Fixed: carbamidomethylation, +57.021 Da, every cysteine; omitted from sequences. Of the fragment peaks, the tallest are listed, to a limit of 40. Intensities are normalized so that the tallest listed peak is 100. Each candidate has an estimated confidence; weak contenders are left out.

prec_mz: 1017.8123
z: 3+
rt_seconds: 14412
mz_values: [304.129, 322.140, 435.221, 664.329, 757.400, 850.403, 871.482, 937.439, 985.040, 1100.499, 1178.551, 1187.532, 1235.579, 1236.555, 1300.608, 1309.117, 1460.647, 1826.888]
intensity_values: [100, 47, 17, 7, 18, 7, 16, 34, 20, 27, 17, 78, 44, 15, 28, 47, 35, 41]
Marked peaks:
y6	664.329
y7 +W	850.403
y8 +S	937.439
y9 +Y	1100.499
y10 +S	1187.532
y11 +L	1300.608
y12 +C	1460.647
y16	1826.888
y22++	1235.579
y23++ +F	1309.117
b3 +GTY	322.140
b4 +L	435.221
b3-H2O	304.129
Top hit: GTYLFDNGNDKPGVICLSYSWMSDALK
How sure: 90%
Molecular formula: C136H203N33O43S2
Theoretical neutral mass: 3050.4154 Da
Matched intensity: 86%
Backbone bonds with an ion: 11 of 26
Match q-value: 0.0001
Protein's organism: Pseudomonas putida
Measured neutral mass: 3050.415 Da
Order not fixed by the main ion series: G1-Y3, D6-K11, P12-I15, M22-K27

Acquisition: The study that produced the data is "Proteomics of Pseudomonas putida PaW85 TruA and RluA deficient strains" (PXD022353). The sample was obtained from Pseudomonas putida KT2440. Conditions of this sample: strain: PaW85 (KT2440 isogenic); material: whole cells; genotype: truA deletion; medium: M9 glucose + casamino acids; time: mid-log phase. Proteolysis was carried out with trypsin. Spectrometer: LTQ Orbitrap XL.